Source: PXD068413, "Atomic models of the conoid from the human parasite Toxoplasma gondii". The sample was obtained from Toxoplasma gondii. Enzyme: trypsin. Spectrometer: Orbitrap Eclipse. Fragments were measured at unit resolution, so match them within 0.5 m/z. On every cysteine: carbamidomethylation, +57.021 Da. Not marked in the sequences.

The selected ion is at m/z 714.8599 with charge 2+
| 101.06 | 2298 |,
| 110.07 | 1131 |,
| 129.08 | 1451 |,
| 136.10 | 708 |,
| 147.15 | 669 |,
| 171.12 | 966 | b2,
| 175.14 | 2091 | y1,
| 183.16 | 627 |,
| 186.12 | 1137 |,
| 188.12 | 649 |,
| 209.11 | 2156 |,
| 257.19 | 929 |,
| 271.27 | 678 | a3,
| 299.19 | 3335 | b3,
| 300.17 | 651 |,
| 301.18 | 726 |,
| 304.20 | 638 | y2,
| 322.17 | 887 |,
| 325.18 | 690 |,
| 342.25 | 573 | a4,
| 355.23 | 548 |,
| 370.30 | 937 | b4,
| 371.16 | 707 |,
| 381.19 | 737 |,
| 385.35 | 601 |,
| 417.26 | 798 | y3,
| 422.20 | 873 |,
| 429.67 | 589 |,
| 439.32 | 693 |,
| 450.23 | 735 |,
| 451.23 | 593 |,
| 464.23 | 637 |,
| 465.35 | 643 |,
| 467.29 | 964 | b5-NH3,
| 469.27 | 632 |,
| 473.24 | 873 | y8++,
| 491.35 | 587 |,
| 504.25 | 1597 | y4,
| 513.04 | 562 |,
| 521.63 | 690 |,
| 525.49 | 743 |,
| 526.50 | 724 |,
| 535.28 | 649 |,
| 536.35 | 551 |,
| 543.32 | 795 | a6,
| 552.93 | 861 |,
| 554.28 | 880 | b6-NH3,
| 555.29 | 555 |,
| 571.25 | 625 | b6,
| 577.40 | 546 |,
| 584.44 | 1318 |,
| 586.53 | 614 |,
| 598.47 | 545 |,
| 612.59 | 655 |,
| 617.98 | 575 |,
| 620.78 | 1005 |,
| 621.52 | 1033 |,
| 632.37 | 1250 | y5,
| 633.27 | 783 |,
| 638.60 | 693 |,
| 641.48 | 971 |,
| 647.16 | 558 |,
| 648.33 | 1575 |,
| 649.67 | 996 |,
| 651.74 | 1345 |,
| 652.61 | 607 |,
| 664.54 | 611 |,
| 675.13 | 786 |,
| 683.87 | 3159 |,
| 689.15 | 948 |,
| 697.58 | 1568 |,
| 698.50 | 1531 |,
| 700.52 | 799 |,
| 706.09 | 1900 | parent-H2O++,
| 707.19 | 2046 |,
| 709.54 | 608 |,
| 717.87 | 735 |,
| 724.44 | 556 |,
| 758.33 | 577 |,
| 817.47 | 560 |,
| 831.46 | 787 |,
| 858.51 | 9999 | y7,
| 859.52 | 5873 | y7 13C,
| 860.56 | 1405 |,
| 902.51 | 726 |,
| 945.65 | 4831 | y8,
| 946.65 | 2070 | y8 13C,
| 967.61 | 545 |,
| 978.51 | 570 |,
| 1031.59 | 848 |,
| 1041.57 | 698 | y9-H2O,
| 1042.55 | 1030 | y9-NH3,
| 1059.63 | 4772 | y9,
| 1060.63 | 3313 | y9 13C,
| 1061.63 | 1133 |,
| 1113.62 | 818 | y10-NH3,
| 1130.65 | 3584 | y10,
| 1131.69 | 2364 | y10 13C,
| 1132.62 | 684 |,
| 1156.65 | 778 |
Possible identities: {"LGQANSPEQSLER": "99%"}
Theoretical neutral mass: 1427.7005 Da; Bonds covered: 10 of 12; Protein match: Micronemal protein 15 (MIC15, Q1PA41); Precursor neutral mass: 1427.705 Da